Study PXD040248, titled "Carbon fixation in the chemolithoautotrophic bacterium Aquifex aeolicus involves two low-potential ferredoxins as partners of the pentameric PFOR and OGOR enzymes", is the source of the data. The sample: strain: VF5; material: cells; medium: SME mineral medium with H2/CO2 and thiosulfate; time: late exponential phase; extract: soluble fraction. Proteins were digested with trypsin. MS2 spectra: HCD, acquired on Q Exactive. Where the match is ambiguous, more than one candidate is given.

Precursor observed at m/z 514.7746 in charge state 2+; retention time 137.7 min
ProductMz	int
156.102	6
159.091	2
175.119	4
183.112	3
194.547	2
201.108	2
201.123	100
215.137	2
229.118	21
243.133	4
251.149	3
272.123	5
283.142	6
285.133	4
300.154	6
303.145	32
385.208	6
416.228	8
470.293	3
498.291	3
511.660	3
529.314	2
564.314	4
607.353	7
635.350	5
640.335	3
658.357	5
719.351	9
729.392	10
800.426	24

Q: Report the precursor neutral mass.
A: Neutral mass: 1027.535 Da; formula: (m/z − 1.00728) × 2.

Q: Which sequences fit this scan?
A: DIAAELLHF
Assignment confidence: 99%

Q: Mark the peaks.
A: 201.123 a2, 215.137 int. EL-CO, 229.118 b2, 243.133 int. EL, 251.149 int. LH, 272.123 int. AAE, 285.133 y2-H2O, 300.154 b3, 303.145 y2, 385.208 int. IAAE, 416.228 y3, 529.314 y4, 658.357 y5, 729.392 y6, 800.426 y7

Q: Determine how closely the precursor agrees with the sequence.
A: Calc. m/z 514.7742, error +0.8 ppm.

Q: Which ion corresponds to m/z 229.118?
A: mz=229.118; ion=b2; description=the first 2 residues (DI), charge 1+